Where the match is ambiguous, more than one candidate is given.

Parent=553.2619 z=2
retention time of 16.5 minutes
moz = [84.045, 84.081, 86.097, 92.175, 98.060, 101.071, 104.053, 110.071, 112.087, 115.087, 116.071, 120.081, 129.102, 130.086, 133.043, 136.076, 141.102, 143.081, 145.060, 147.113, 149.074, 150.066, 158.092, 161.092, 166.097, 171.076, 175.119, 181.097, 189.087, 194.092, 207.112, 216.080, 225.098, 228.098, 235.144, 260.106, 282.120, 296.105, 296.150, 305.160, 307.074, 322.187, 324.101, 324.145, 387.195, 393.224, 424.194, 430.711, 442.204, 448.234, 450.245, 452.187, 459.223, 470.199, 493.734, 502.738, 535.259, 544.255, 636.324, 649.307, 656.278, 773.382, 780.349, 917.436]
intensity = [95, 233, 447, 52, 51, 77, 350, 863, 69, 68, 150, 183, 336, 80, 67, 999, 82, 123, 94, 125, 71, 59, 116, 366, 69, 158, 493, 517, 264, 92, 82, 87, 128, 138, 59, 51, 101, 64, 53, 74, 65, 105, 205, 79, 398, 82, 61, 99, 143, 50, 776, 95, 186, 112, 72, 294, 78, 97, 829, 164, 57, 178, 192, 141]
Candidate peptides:
- TSGSHWGAFR: very high
Modified residues: none | Backbone bonds with an ion: 9 of 9 | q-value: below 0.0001 | Organism: Aliivibrio salmonicida | Measured neutral mass: 1104.509 Da
Matched peaks: y1+ (175.119); y2+ (322.187); y3+ (393.224); y4+ (450.245); y5+ (636.324); y6+ (773.382); y6++ (387.195); y7++ (430.711); y8+ (917.436); y8++ (459.223); y9++ (502.738); b2+ (189.087); b5+ (470.199); b6+ (656.278); y1-NH3+ (158.092); y2-NH3+ (305.160); y9-H2O++ (493.734); b2-H2O+ (171.076); b3-H2O+ (228.098); b5-H2O+ (452.187); a2+ (161.092); a5+ (442.204); p-H2O++ (544.255); SG internal (145.060); SH internal (225.098); GSH internal (282.120); HW-CO internal (296.150); HW internal (324.145); Imm-H (110.071); Imm-R-NH3 (112.087); Imm-F (120.081)

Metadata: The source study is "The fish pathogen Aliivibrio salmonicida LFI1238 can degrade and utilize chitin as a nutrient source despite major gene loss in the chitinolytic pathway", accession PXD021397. Sample: Aliivibrio salmonicida LFI1238. Experimental condition: strain: LFI1238; medium: minimal medium with 1% beta-chitin as sole carbon source; time: mid-exponential phase. Protease used: trypsin. The spectra come from Q Exactive, and fragmentation was by HCD.